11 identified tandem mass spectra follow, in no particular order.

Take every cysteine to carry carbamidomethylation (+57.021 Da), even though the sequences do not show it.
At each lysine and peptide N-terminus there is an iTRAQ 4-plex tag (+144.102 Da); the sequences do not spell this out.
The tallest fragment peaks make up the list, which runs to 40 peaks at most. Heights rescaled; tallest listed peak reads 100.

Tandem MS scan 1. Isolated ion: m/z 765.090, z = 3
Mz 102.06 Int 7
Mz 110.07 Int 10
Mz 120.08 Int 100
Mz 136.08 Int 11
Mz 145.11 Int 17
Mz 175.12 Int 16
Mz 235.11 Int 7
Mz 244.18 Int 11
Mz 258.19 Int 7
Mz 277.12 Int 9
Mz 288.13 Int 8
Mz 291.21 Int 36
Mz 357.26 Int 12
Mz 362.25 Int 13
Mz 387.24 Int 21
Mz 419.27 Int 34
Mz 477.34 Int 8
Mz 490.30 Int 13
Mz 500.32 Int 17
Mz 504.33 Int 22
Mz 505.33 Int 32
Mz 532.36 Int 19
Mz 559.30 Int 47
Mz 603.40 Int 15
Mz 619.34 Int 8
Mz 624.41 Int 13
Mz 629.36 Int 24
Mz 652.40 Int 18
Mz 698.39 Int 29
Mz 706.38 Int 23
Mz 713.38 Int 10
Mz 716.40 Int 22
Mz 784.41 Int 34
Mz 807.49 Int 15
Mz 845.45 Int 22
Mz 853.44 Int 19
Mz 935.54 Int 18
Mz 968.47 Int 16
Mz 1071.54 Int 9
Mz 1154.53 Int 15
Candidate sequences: {"WLDPGAFGTLGVGAGFALGAK": 0.99}
Elemental formula: C103[13C]6H165N25[15N]2O27; Precursor neutral mass: 2292.248 Da
Peak identities:
m/z 120.08: Imm-F
m/z 145.11: tag ion
m/z 291.21: y_1+
m/z 362.25: y_2+
m/z 419.27: y_3+
m/z 532.36: y_4+
m/z 559.30: b_3+
m/z 603.40: y_5+
m/z 713.38: b_5+
m/z 784.41: b_6+
m/z 807.49: y_7+
m/z 935.54: y_9+
m/z 1071.54: b_9-H2O+

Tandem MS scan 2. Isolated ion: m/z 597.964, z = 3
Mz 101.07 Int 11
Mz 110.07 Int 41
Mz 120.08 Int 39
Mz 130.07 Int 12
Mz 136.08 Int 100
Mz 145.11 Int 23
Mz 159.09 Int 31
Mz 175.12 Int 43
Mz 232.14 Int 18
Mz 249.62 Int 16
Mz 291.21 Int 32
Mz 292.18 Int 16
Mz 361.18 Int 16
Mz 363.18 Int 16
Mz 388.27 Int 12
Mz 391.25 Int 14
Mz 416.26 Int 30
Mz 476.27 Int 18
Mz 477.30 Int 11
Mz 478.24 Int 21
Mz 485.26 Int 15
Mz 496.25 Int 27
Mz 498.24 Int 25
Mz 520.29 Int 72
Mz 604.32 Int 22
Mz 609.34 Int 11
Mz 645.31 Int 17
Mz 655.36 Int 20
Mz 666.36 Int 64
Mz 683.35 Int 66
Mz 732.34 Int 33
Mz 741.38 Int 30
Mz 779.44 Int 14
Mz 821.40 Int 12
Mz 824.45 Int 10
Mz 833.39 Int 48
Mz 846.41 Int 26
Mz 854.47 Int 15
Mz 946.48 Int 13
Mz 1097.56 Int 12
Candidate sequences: {"FVEYYLTSFHEGR": 0.99}
Elemental formula: C82[13C]3H118N19[15N]O23; Precursor neutral mass: 1790.870 Da
Peak identities:
m/z 110.07: Imm-H
m/z 120.08: Imm-F
m/z 136.08: Imm-Y
m/z 145.11: tag ion
m/z 175.12: y_1+
m/z 232.14: y_2+
m/z 249.62: y_4++
m/z 292.18: b_1+
m/z 361.18: y_3+
m/z 391.25: b_2+
m/z 498.24: y_4+
m/z 520.29: b_3+
m/z 645.31: y_5+
m/z 655.36: a_4+
m/z 683.35: b_4+
m/z 732.34: y_6+
m/z 833.39: y_7+
m/z 846.41: b_5+
m/z 946.48: y_8+

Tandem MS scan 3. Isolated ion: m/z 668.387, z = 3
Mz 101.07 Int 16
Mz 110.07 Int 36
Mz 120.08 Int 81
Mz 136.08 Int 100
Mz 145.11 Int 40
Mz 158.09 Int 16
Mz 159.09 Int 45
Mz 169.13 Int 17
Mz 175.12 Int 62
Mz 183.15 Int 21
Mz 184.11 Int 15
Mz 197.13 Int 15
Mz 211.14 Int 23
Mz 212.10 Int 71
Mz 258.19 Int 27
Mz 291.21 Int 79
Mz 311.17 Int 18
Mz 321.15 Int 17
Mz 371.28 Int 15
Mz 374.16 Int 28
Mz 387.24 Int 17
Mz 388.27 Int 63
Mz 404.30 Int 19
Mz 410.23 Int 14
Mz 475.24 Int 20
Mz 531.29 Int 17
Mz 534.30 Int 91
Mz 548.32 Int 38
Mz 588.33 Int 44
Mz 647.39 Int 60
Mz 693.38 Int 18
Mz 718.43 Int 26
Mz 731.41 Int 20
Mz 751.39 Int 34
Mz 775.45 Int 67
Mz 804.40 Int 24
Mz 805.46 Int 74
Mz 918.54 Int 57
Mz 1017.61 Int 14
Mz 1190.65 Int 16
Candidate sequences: {"LEFIQPNVISGIPIYR": 0.99}
Elemental formula: C92[13C]3H151N22[15N]O24; Precursor neutral mass: 2002.139 Da
Peak identities:
m/z 101.07: Imm-Q
m/z 120.08: Imm-F
m/z 136.08: Imm-Y
m/z 145.11: tag ion
m/z 158.09: y_1-NH3+
m/z 175.12: y_1+
m/z 183.15: int. IP-CO
m/z 184.11: int. PN-CO
m/z 211.14: int. IP
m/z 212.10: int. PN
m/z 258.19: b_1+
m/z 311.17: int. PNV
m/z 321.15: y_2-NH3+
m/z 387.24: b_2+
m/z 531.29: y_4-NH3+
m/z 534.30: b_3+
m/z 548.32: y_4+
m/z 647.39: b_4+
m/z 718.43: y_6+
m/z 775.45: b_5+
m/z 805.46: y_7+
m/z 918.54: y_8+
m/z 1017.61: y_9+

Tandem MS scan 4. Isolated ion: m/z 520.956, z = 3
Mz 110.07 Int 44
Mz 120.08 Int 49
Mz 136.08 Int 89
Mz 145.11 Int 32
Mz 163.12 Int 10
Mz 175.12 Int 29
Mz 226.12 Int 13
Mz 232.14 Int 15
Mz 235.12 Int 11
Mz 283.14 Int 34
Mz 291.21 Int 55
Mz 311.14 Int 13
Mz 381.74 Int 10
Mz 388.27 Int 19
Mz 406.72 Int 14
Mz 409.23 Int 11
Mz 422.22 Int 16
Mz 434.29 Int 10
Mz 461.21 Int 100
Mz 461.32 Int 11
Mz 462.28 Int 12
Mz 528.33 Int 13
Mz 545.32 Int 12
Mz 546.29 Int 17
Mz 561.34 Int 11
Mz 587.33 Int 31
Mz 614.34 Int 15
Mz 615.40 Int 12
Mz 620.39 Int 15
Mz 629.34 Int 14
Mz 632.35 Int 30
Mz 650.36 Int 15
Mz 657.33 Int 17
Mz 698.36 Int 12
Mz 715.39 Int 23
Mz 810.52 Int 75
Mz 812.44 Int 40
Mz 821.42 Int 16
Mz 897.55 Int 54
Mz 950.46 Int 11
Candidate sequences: {"LGFTSVPQGQNLR": 0.99}
Elemental formula: C66[13C]3H113N20[15N]O20; Precursor neutral mass: 1559.846 Da
Peak identities:
m/z 120.08: Imm-F
m/z 145.11: tag ion
m/z 175.12: y_1+
m/z 406.72: y_7++
m/z 434.29: a_3+
m/z 462.28: b_3+
m/z 545.32: b_4-H2O+
m/z 587.33: y_5+
m/z 632.35: b_5-H2O+
m/z 650.36: b_5+
m/z 698.36: y_6-NH3+
m/z 715.39: y_6+
m/z 812.44: y_7+

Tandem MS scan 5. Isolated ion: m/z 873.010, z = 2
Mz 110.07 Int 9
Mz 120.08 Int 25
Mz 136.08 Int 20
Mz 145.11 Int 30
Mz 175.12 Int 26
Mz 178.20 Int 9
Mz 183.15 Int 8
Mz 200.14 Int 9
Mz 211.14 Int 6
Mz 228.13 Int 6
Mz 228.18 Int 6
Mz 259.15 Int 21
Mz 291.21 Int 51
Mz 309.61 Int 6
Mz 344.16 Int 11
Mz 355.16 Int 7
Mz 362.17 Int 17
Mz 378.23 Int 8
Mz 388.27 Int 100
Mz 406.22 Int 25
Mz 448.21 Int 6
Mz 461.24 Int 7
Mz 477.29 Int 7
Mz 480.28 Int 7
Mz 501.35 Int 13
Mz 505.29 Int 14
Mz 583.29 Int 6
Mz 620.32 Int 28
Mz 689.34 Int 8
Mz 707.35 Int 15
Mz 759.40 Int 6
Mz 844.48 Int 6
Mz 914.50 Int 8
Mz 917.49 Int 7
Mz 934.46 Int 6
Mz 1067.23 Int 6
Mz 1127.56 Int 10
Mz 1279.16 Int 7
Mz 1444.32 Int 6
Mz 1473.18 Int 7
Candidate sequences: {"NFVDSPIIVDIPK": 0.99}
Elemental formula: C76[13C]6H133N17[15N]2O22; Precursor neutral mass: 1744.005 Da
Peak identities:
m/z 120.08: Imm-F
m/z 145.11: tag ion
m/z 183.15: int. PI-CO
m/z 211.14: int. PI
m/z 259.15: b_1+
m/z 291.21: y_1+
m/z 362.17: int. FVD
m/z 378.23: a_2+
m/z 388.27: y_2+
m/z 406.22: b_2+
m/z 477.29: a_3+
m/z 501.35: y_3+
m/z 505.29: b_3+
m/z 620.32: b_4+
m/z 689.34: b_5-H2O+
m/z 707.35: b_5+
m/z 917.49: b_7+

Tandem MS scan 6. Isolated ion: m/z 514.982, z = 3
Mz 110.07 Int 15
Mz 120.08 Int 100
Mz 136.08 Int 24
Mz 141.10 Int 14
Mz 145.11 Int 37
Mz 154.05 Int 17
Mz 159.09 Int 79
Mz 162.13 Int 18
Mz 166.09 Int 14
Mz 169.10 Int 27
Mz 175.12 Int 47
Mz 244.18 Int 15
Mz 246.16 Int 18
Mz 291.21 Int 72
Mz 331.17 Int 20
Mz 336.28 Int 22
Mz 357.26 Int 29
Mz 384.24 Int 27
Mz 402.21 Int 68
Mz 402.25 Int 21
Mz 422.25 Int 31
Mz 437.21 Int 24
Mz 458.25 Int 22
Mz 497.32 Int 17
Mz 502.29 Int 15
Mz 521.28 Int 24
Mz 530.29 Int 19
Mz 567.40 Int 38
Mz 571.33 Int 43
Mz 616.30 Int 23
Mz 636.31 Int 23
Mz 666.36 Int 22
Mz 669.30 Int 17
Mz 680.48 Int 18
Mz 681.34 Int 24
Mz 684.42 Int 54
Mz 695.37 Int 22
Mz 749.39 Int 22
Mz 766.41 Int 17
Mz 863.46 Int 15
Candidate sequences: {"VLPIIPASWMK": 0.99}
Elemental formula: C69[13C]6H123N15[15N]2O15S; Precursor neutral mass: 1541.924 Da
Peak identities:
m/z 145.11: tag ion
m/z 159.09: Imm-W
m/z 244.18: b_1+
m/z 291.21: y_1+
m/z 357.26: b_2+
m/z 422.25: y_2+
m/z 567.40: b_4+
m/z 680.48: b_5+
m/z 695.37: y_4+
m/z 766.41: y_5+
m/z 863.46: y_6+

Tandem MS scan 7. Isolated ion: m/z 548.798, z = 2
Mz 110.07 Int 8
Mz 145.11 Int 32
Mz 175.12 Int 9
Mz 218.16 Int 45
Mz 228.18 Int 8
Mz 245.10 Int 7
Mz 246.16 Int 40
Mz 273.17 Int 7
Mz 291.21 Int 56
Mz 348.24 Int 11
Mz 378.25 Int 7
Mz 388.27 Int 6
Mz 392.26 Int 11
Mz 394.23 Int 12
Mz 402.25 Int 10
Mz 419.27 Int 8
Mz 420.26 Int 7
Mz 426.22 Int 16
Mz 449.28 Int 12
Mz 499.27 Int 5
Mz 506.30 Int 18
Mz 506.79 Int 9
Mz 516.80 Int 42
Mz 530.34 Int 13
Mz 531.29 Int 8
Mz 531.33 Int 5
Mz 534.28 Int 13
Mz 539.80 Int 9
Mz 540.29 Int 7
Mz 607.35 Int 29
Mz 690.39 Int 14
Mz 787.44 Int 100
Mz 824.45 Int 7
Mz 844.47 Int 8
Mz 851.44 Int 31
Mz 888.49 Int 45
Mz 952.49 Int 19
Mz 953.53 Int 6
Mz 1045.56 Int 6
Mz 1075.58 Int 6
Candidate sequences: {"TPM[Oxidation]TSQK": 0.99}
Elemental formula: C40[13C]6H81N11[15N]2O15S; Precursor neutral mass: 1095.581 Da
Peak identities:
m/z 145.11: tag ion
m/z 218.16: a_1+
m/z 246.16: b_1+
m/z 291.21: y_1+
m/z 394.23: y_6-CH4SO++
m/z 402.25: y_2-NH3+
m/z 419.27: y_2+
m/z 426.22: y_6++
m/z 506.30: y_3+
m/z 516.80: precursor-CH4SO++
m/z 539.80: precursor-H2O++
m/z 540.29: precursor-NH3++
m/z 607.35: y_4+
m/z 690.39: y_5-CH4SO+
m/z 787.44: y_6-CH4SO+
m/z 851.44: y_6+

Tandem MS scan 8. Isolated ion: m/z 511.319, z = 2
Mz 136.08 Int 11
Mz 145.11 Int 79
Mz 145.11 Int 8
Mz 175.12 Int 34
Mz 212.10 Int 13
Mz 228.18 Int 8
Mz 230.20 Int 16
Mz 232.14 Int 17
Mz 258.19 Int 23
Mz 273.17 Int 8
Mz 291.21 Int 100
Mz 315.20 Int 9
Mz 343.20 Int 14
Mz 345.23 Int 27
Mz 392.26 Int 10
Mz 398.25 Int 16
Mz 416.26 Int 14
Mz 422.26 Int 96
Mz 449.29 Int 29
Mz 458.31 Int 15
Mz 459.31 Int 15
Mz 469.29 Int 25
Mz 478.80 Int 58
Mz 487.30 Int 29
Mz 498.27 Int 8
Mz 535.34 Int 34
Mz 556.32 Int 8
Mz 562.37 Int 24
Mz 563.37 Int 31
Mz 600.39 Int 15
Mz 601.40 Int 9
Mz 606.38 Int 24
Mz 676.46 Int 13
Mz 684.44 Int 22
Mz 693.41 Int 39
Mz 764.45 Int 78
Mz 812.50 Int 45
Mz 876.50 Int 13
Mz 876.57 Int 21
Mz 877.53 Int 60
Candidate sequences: {"IASAIMK": 0.99}
Elemental formula: C40[13C]6H84N10[15N]2O11S; Precursor neutral mass: 1020.623 Da
Peak identities:
m/z 145.11: tag ion
m/z 230.20: a_1+
m/z 258.19: b_1+
m/z 291.21: y_1+
m/z 343.20: int. ASAI
m/z 398.25: b_3-H2O+
m/z 416.26: b_3+
m/z 422.26: y_2+
m/z 469.29: b_4-H2O+
m/z 487.30: b_4+
m/z 535.34: y_3+
m/z 600.39: b_5+
m/z 606.38: y_4+
m/z 693.41: y_5+
m/z 764.45: y_6+

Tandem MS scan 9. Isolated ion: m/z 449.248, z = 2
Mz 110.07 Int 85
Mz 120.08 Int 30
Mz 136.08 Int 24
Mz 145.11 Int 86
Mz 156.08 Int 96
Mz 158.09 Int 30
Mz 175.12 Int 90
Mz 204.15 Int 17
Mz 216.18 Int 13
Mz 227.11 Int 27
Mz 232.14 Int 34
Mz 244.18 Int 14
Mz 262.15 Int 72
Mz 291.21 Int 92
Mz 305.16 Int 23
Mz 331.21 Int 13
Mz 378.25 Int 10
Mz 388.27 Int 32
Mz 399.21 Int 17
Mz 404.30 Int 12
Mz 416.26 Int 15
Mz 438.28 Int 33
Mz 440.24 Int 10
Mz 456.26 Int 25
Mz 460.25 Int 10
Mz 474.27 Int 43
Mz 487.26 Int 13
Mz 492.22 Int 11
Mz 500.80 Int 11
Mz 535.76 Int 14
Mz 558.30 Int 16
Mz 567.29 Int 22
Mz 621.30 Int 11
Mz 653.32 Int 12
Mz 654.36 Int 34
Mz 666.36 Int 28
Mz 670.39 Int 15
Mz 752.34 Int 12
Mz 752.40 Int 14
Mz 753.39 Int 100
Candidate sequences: {"SVSSAFR": 0.90}
Elemental formula: C36[13C]3H64N11[15N]O12; Precursor neutral mass: 896.481 Da
Peak identities:
m/z 120.08: Imm-F
m/z 145.11: tag ion
m/z 158.09: y_1-NH3+
m/z 175.12: y_1+
m/z 204.15: a_1+
m/z 232.14: b_1+
m/z 305.16: y_2-NH3+
m/z 331.21: b_2+
m/z 487.26: b_4-H2O+
m/z 558.30: b_5-H2O+
m/z 567.29: y_5+
m/z 666.36: y_6+

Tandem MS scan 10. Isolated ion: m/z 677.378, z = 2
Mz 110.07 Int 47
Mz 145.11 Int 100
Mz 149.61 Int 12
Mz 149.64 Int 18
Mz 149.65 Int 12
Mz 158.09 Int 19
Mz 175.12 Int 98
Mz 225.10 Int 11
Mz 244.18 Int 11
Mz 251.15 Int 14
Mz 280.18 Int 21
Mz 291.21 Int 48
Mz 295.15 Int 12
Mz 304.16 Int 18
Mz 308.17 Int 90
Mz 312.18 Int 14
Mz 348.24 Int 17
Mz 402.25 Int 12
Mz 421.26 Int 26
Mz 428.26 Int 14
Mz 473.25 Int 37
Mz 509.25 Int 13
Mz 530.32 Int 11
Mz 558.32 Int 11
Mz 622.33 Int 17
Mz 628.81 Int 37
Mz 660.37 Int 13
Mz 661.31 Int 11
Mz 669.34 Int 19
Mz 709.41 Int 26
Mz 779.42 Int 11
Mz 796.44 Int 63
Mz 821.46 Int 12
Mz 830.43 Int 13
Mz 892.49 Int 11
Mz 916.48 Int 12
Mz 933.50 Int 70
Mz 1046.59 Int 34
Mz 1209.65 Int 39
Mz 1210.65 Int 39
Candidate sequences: {"YIHSANVLHR": 0.99}
Elemental formula: C58[13C]3H96N19[15N]O15; Precursor neutral mass: 1352.741 Da
Peak identities:
m/z 110.07: Imm-H
m/z 145.11: tag ion
m/z 158.09: y_1-NH3+
m/z 175.12: y_1+
m/z 225.10: int. HS
m/z 251.15: int. IH
m/z 280.18: a_1+
m/z 295.15: y_2-NH3+
m/z 308.17: b_1+
m/z 312.18: y_2+
m/z 421.26: b_2+
m/z 530.32: a_3+
m/z 558.32: b_3+
m/z 709.41: y_6+
m/z 779.42: y_7-NH3+
m/z 796.44: y_7+
m/z 830.43: b_6+
m/z 916.48: y_8-NH3+
m/z 933.50: y_8+
m/z 1046.59: y_9+

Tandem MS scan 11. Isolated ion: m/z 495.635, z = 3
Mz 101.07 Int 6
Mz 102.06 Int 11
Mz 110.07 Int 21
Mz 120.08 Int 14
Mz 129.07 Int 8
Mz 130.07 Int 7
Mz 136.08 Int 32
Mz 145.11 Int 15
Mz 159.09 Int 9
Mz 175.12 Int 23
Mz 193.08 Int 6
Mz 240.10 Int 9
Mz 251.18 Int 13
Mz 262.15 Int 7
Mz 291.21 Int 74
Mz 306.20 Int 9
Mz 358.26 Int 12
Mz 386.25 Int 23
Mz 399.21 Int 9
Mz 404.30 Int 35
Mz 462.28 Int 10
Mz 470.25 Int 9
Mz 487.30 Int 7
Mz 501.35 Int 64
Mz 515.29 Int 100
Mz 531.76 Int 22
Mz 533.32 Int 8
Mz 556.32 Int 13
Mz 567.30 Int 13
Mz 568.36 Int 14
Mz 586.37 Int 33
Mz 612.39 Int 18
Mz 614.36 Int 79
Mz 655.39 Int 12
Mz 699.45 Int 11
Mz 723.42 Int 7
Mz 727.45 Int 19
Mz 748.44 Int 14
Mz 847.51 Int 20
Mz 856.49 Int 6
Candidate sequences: {"AGLEVLEQPLK": 0.99}
Elemental formula: C62[13C]6H117N15[15N]2O19; Precursor neutral mass: 1483.883 Da
Peak identities:
m/z 101.07: Imm-Q
m/z 102.06: Imm-E
m/z 145.11: tag ion
m/z 251.18: y_3++
m/z 291.21: y_1+
m/z 358.26: a_3+
m/z 386.25: b_3+
m/z 404.30: y_2+
m/z 487.30: a_4+
m/z 501.35: y_3+
m/z 515.29: b_4+
m/z 586.37: a_5+
m/z 612.39: y_4-NH3+
m/z 614.36: b_5+
m/z 699.45: a_6+
m/z 727.45: b_6+
m/z 856.49: b_7+

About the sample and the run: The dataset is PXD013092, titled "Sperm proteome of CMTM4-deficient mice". The material is from Mus musculus. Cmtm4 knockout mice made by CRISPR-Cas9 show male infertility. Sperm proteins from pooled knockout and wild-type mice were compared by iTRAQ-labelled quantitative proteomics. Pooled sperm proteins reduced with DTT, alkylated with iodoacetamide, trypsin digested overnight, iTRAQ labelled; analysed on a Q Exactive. Sample details: material: sperm; itraq mix: Cmtm4 knockout and wild type. Enzyme: trypsin. The experiment used Q Exactive as its mass spectrometer.